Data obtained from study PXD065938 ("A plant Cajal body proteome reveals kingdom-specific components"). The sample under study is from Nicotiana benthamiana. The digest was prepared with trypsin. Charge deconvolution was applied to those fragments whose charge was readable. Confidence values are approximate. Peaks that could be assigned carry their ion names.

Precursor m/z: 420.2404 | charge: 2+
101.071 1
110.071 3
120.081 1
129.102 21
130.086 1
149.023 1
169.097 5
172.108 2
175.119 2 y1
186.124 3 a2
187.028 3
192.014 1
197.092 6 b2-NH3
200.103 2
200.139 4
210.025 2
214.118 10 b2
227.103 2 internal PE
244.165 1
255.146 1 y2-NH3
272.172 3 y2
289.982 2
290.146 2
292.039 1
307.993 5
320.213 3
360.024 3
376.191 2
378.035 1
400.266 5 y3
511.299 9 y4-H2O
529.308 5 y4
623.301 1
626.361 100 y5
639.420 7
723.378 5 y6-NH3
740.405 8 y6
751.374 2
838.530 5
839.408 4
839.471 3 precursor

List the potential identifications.
VNPEKPR 99%